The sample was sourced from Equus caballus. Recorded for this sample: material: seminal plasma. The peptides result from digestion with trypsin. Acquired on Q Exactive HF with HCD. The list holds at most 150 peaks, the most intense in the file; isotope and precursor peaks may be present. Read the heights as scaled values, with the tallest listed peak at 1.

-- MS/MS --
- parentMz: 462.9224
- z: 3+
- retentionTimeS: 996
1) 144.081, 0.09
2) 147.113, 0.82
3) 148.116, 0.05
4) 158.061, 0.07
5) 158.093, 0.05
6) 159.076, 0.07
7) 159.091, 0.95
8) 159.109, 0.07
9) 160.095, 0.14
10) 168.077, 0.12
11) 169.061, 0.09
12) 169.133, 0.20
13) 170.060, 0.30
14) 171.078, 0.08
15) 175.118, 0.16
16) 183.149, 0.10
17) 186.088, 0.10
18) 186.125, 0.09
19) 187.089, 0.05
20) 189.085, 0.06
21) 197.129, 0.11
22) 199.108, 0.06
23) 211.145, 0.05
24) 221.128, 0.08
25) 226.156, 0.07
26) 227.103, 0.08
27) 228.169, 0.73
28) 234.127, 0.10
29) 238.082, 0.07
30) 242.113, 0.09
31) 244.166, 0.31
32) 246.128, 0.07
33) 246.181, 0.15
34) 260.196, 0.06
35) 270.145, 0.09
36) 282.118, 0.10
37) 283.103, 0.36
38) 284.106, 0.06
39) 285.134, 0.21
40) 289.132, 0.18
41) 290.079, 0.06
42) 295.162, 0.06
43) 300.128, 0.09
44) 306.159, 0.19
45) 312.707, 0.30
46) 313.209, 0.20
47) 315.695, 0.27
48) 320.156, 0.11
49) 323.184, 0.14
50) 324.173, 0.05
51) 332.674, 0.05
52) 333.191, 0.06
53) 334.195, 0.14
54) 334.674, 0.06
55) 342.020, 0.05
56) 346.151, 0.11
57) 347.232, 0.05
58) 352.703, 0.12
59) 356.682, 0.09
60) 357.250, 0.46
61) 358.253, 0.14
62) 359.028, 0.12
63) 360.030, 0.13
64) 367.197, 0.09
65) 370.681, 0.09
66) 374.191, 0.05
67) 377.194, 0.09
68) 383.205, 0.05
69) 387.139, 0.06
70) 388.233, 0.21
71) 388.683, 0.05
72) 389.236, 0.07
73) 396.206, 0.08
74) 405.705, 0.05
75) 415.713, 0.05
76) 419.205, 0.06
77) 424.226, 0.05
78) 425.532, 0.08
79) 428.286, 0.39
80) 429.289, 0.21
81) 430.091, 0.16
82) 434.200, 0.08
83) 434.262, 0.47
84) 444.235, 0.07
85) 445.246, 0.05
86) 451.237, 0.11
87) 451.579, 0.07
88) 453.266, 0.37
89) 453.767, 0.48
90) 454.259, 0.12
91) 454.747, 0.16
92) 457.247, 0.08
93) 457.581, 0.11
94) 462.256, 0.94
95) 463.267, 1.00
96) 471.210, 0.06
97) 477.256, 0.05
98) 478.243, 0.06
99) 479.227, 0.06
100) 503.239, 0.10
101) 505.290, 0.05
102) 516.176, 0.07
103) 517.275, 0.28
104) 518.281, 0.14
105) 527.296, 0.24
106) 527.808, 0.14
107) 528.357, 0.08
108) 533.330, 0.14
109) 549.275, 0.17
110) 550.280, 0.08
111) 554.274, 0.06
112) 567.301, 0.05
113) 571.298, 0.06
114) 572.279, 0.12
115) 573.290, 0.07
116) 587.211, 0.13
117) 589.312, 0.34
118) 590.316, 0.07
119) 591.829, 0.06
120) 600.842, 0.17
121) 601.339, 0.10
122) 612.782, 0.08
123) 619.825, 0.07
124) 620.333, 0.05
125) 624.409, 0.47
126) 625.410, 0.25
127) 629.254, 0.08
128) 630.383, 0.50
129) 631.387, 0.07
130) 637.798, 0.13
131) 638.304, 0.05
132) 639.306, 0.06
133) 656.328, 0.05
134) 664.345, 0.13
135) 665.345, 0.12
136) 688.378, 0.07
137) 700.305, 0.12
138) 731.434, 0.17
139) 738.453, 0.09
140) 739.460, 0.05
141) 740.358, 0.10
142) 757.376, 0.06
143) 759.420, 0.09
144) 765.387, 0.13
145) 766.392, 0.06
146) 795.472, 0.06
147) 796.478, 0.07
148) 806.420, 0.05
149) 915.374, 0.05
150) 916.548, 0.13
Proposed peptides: {"WFHK(+57.02)TPVSTVK": "fairly confident"}
Modifications: carbamidomethylation on K4 | Formula: C66H99N17O16 | Calculated monoisotopic mass: 1385.7456 Da | Precursor error: -0.1 ppm | Share of listed intensity explained: 24% | Cleavages seen: 9 of 10
Fragment assignments: 147.113 is y1 +K | 246.181 is y2 +V | 347.232 is y3 +T | 434.262 is y4 +S | 533.330 is y5 +V | 630.383 is y6 +P | 315.695 is y6^2+ | 731.434 is y7 +T | 916.548 is y8 +K(+57.02) | 600.842 is y10^2+ +FH | 471.210 is b3 +WFH | 656.328 is b4 +K(+57.02) | 757.376 is b5 +T | 477.256 is b7^2+ +PV | 571.298 is b9^2+ +ST | 227.103 is b3-18^2+ | 639.306 is b4-17 | 320.156 is b4-17^2+ | 740.358 is b5-17 | 370.681 is b5-17^2+ | 419.205 is b6-17^2+ | 306.159 is a2 | 457.247 is precursor-17^3+ | 159.091 is W immonium | 148.116 is y1 M+1 | 160.095 is W immonium M+1 | 457.581 is precursor-17^3+ M+1 | 601.339 is y10^2+ M+1 | 631.387 is y6 M+1